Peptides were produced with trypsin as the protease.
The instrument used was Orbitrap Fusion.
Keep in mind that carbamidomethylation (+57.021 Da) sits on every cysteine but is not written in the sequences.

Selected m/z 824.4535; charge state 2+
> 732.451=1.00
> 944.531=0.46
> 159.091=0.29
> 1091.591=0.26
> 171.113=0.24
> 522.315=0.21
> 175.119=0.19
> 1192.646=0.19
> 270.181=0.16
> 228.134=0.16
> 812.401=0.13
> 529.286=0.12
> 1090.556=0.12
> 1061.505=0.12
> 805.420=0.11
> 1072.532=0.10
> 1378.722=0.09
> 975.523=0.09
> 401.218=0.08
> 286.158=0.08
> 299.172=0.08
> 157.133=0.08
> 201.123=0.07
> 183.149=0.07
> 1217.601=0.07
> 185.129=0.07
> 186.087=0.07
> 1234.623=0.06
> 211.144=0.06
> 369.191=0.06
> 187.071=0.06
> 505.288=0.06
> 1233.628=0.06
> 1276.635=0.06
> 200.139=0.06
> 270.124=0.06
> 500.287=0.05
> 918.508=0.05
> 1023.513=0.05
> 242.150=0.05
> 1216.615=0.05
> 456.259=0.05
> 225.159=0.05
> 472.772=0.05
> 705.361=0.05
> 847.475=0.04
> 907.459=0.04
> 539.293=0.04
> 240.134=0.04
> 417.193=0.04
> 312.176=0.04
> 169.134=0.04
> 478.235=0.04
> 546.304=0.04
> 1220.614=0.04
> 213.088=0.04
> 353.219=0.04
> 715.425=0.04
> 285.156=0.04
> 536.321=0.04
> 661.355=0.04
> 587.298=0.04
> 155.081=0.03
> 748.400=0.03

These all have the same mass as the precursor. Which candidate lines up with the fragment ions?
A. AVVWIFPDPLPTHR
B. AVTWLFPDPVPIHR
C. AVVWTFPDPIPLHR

The peptide is AVVWTFPDPIPLHR (C).

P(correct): 99%
Interpreted peaks: 159.09 immonium W, 171.11 b2, 175.12 y1, 183.15 int PI-CO, 211.14 int PI, 213.09 int PD, 270.18 b3, 312.18 y2, 456.26 b4, 472.77 y8++, 505.29 y4-NH3, 522.32 y4, 539.29 b5-H2O, 546.30 y9++, 715.43 y6-NH3, 732.45 y6, 847.48 y7, 944.53 y8, 1091.59 y9, 1192.65 y10, 1378.72 y11